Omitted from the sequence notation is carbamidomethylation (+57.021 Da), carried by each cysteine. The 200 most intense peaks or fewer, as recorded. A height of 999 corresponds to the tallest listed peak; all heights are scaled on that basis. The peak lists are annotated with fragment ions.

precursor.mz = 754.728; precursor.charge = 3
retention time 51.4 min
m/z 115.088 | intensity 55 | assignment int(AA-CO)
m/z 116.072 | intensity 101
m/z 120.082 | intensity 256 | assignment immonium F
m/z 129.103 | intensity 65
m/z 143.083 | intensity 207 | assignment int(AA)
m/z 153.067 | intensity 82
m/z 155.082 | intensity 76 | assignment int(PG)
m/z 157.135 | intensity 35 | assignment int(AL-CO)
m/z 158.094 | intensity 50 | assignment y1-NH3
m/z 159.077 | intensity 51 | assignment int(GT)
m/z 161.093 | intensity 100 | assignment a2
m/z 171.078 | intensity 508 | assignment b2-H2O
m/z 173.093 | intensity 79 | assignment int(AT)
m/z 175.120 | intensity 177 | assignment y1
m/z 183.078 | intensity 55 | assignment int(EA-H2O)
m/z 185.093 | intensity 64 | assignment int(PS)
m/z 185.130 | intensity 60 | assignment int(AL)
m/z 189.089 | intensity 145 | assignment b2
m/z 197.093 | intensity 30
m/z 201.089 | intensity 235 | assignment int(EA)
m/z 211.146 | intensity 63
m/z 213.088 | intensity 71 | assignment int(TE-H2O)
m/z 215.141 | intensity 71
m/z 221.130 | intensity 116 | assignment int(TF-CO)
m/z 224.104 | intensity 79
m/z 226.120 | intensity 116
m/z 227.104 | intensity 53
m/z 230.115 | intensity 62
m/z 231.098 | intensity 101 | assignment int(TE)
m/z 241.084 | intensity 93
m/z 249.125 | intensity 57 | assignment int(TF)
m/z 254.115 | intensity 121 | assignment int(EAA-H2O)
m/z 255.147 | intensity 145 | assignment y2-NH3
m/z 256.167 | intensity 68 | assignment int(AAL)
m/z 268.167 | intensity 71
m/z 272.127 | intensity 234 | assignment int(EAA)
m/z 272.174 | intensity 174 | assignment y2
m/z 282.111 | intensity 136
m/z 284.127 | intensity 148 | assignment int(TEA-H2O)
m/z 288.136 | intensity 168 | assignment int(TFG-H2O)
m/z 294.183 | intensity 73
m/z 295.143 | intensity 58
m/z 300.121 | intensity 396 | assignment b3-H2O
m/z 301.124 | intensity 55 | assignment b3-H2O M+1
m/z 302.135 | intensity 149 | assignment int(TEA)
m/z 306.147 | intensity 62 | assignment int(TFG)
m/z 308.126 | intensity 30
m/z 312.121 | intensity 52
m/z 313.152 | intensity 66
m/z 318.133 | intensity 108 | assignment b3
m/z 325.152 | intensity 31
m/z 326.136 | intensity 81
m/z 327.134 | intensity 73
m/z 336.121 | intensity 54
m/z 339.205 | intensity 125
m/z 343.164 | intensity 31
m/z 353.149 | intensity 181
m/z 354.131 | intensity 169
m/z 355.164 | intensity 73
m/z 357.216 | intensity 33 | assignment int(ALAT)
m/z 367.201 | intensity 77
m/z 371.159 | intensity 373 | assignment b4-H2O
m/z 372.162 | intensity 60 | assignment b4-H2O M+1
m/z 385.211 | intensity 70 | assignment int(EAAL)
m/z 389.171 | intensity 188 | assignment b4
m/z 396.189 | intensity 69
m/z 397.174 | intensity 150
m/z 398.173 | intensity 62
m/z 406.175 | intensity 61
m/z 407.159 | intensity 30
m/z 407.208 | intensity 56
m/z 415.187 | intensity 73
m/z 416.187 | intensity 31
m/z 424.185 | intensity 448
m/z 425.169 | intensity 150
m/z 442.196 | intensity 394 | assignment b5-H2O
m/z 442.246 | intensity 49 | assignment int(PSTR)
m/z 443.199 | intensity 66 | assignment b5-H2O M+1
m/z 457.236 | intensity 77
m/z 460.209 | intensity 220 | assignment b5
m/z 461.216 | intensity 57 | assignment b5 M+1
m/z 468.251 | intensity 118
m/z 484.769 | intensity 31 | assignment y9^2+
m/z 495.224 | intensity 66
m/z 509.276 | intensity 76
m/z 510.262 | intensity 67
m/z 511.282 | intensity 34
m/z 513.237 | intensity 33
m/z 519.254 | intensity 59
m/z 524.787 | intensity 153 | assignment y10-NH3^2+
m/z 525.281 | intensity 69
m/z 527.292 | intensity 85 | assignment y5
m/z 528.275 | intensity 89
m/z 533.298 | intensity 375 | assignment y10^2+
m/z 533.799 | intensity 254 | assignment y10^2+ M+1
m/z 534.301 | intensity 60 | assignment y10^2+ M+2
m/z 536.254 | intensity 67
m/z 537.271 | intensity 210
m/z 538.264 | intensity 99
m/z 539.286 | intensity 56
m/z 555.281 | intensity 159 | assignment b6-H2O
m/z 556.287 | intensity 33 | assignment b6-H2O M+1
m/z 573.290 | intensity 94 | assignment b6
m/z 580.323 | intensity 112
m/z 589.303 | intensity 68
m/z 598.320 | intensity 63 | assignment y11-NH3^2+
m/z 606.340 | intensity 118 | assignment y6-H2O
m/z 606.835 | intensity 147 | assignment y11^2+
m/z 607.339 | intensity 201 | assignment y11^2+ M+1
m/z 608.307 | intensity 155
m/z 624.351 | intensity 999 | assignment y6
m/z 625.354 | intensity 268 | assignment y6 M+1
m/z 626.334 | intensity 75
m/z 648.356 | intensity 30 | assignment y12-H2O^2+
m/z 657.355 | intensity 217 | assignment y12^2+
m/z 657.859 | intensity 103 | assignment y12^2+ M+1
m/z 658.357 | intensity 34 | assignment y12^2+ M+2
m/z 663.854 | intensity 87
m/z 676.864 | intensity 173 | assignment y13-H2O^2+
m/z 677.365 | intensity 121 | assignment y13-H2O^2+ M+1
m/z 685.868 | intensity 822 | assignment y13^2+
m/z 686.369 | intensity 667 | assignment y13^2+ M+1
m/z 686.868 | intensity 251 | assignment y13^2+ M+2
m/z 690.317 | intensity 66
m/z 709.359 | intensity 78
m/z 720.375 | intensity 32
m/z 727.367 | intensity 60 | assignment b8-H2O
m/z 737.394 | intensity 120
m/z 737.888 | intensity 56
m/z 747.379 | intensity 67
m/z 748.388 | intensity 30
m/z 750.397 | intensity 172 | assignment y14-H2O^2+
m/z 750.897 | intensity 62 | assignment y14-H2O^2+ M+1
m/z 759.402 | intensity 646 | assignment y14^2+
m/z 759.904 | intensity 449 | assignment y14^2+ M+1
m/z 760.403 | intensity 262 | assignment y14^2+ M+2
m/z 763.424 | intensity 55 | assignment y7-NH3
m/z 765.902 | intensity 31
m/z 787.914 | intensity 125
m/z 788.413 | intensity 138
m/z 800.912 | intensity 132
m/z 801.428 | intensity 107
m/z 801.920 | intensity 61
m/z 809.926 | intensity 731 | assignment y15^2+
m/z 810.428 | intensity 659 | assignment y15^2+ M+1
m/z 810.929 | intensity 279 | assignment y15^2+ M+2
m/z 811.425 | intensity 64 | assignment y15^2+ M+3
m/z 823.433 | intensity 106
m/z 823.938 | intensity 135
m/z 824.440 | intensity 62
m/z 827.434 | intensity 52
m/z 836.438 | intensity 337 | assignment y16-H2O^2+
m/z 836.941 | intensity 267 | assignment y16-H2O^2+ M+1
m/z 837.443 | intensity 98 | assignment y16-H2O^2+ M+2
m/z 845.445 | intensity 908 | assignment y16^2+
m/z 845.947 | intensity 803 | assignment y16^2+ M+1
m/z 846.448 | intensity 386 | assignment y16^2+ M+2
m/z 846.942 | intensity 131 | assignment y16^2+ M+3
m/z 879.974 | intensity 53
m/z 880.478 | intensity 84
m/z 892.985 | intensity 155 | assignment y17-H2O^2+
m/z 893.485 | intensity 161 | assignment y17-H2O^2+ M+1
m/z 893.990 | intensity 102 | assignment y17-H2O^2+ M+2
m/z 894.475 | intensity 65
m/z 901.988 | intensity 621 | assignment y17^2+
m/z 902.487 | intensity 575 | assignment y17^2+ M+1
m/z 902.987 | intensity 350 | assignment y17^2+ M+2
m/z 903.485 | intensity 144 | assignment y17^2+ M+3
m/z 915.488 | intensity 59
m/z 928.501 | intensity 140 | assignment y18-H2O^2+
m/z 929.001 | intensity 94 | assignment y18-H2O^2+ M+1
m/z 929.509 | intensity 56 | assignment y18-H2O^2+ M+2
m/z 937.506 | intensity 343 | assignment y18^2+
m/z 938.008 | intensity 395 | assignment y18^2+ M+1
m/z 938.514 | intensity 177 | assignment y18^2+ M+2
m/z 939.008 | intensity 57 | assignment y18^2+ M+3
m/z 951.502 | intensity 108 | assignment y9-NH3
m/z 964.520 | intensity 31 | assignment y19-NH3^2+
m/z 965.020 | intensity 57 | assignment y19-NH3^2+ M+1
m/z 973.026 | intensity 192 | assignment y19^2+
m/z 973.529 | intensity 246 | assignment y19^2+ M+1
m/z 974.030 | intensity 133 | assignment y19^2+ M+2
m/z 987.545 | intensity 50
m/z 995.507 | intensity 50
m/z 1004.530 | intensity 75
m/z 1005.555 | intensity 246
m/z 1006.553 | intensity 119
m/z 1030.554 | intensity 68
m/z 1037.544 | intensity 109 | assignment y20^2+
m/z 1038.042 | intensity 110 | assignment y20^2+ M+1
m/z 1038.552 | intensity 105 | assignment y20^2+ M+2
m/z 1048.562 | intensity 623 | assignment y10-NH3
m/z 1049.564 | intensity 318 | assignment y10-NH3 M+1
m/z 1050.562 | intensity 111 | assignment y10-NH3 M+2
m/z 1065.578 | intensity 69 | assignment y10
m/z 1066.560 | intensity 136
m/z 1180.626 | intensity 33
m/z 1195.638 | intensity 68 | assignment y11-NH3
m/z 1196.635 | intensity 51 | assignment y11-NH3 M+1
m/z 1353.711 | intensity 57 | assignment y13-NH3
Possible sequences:
- STEAALATFGTFPSTRPPGTPR: 99%
Elemental formula: C100H156N28O32
Theoretical neutral mass: 2261.1440 Da
Intensity explained: 76%
Protein: Tectonic-1 (TCTN1, Q2MV58)
Location: 37-58
Species: Homo sapiens
Neutral mass: 2261.162 Da
Residues whose order the peaks leave open: S1-T2, S14-R16, P18-T20

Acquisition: Origin (species): Homo sapiens. MS/MS fragmentation: HCD.